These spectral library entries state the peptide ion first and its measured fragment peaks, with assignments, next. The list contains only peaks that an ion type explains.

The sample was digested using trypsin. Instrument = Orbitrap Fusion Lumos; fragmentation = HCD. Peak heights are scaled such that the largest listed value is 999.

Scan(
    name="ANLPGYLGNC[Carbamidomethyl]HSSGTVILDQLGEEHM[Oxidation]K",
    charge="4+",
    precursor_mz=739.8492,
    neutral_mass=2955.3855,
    data=[(169.060,263,"b2-NH3"),(186.086,999,"b2"),(294.147,106,"y2"),(299.170,202,"b3"),(318.143,186,"internal-PGY"),(357.175,68,"internal-LDQ"),(431.204,89,"y3"),(485.718,92,"y8-NH3^2"),(551.743,74,"y9^2"),(560.247,84,"y4"),(642.790,64,"b12^2"),(665.311,102,"y24^4"),(682.312,292,"y6-CH4SO"),(689.289,71,"y5"),(746.310,674,"y6"),(795.395,140,"y7-CH4SO"),(859.394,291,"y7"),(880.423,57,"y16^2"),(886.743,203,"y24^3"),(970.426,142,"y8-NH3"),(987.448,119,"y8"),(1038.483,228,"y9-CH4SO"),(1102.477,425,"y9"),(1114.501,101,"y20^2"),(1151.563,175,"y10-CH4SO"),(1215.559,350,"y10"),(1264.647,100,"y11-CH4SO"),(1328.643,130,"y11")]
)
How sure: 0.99